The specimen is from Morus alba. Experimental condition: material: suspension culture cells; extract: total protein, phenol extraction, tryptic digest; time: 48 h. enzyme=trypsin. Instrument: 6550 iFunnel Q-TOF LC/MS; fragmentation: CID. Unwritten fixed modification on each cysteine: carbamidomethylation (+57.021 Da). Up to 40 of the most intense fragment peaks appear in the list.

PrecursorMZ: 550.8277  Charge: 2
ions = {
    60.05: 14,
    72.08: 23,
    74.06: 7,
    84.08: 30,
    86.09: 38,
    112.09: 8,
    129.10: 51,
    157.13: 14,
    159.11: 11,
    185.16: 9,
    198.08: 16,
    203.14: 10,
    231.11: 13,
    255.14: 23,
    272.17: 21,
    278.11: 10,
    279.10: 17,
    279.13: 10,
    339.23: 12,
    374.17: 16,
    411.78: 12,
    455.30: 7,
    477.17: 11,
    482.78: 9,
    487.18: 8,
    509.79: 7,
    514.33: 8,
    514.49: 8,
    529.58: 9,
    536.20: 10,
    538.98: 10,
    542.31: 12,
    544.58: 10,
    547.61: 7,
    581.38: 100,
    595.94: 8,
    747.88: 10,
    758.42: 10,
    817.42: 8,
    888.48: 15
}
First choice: (+27.99)-YSLKPLVPR
Confidence: likely, 80%
Other candidates: another sequence or form - unlikely, 20%
Observed mass: 1099.641 Da
Peak labels:
72.08  imm(V)
84.08  imm(K-NH3)
86.09  imm(L/I)
112.09  imm(R-NH3)
255.14  y2-NH3
272.17  y2
279.10  b2
374.17  b3-H2O
411.78  y7²⁺
455.30  y8²⁺
542.31  prec-NH3²⁺
581.38  y5